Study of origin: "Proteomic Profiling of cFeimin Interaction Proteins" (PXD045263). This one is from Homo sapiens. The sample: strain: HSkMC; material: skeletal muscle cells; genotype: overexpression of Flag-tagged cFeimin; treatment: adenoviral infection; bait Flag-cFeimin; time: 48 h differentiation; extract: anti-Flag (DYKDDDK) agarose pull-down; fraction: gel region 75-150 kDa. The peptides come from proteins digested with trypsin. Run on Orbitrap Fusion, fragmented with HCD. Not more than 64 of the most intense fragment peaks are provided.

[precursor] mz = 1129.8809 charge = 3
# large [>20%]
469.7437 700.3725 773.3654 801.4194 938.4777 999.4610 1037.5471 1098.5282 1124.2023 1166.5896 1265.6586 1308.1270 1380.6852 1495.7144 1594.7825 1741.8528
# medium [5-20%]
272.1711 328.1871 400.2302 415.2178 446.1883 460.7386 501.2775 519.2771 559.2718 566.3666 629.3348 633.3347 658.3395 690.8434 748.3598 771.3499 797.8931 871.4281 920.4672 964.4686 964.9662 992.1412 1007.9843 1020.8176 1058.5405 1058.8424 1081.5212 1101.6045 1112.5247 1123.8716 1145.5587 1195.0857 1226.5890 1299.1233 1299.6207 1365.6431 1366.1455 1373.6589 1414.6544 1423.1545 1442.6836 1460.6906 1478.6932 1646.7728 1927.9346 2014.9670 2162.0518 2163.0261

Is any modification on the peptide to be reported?
No reportable modification.

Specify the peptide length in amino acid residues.
29 residues long.

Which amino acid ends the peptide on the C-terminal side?
Arginine, i.e. R.

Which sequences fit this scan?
{"VDISKDDPEVQFSWFVDDVEVHTAQTQPR": "99%"}

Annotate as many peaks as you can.
272.17 [y2], 328.19 [b3], 400.23 [y3], 415.22 [b4], 446.19 [int(SKDD)], 460.74 [y8-H2O²⁺], 469.74 [y8²⁺], 501.28 [y4], 519.28 [y9²⁺], 629.33 [y5], 633.33 [y11²⁺], 658.34 [b6], 690.84 [y12²⁺], 700.37 [y6], 748.36 [y13²⁺], 773.37 [b7], 797.89 [y14²⁺], 801.42 [y7], 871.43 [y15²⁺], 920.47 [y8-H2O], 938.48 [y8], 964.47 [y16²⁺], 964.97 [y16²⁺+i], 999.46 [b9], 1007.98 [y17²⁺], 1020.82 [y26³⁺], 1037.55 [y9], 1081.52 [y18²⁺], 1098.53 [b10], 1123.87 [precursor-H2O³⁺], 1124.20 [precursor-NH3³⁺], 1166.59 [y10], 1195.09 [y20²⁺], 1226.59 [b11], 1265.66 [y11], 1299.12 [y22-H2O²⁺], 1299.62 [y22-NH3²⁺], 1308.13 [y22²⁺], 1365.64 [y23²⁺], 1366.15 [y23²⁺+i], 1373.66 [b12], 1380.69 [y12], 1414.65 [y24-NH3²⁺], 1423.15 [y24²⁺], 1442.68 [b13-H2O], 1460.69 [b13], 1478.69 [y13-NH3], 1495.71 [y13], 1594.78 [y14], 1646.77 [b14], 1741.85 [y15], 1927.93 [y16], 2014.97 [y17]